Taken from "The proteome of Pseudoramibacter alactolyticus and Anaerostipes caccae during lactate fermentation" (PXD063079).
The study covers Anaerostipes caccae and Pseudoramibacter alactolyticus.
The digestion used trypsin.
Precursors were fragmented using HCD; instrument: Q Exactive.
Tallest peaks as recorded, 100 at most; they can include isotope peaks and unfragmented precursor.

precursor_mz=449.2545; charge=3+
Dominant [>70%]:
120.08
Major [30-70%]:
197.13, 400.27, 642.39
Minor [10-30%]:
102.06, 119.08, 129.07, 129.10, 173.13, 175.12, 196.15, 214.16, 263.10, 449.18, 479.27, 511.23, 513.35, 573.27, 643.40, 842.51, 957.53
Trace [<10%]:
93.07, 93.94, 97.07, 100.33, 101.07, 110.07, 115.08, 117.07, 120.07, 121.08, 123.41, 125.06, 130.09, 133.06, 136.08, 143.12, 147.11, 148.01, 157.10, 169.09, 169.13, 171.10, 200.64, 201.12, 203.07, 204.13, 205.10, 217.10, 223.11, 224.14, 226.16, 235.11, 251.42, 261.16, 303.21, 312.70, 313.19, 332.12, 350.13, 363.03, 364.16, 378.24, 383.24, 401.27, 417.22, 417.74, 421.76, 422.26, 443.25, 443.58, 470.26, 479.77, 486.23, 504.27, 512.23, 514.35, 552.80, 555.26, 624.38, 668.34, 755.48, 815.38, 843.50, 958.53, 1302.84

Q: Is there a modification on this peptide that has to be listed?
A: Modifications to report: none.

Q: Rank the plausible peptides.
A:
1) QIFDSIELPKR (99%)

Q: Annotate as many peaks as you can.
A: 175.12 -> y1, 303.21 -> y2, 400.27 -> y3, 200.64 -> y3 2+, 513.35 -> y4, 642.39 -> y5, 755.48 -> y6, 378.24 -> y6 2+, 842.51 -> y7, 421.76 -> y7 2+, 957.53 -> y8, 479.27 -> y8 2+, 552.80 -> y9 2+, 383.24 -> y3-NH3, 624.38 -> y5-H2O, 312.70 -> y5-H2O 2+, 470.26 -> y8-H2O 2+, 224.14 -> b2-H2O, 486.23 -> b4-H2O, 573.27 -> b5-H2O, 815.38 -> b7-H2O, 101.07 -> a1, 214.16 -> a2, 443.25 -> parent-H2O 3+, 173.13 -> internal-SI-CO, 201.12 -> internal-SI, 203.07 -> internal-DS, 226.16 -> internal-PK, 235.11 -> internal-FD-CO, 263.10 -> internal-FD, 332.12 -> internal-FDS-H2O, 350.13 -> internal-FDS, 102.06 -> Imm-E, 120.08 -> Imm-F, 121.08 -> Imm-F M+1, 401.27 -> y3 M+1, 422.26 -> y7 2+ M+1, 443.58 -> parent-H2O 3+ M+1, 479.77 -> y8 2+ M+1, 514.35 -> y4 M+1, 643.40 -> y5 M+1, 958.53 -> y8 M+1

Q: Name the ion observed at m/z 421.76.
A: m/z 421.76 is due to y7 2+, that is, the last 7 residues (SIELPKR), charge 2+.

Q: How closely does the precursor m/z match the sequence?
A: The m/z calculates to 449.2540, so the error is +1.1 ppm.

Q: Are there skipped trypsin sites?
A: The count is 1, after K10.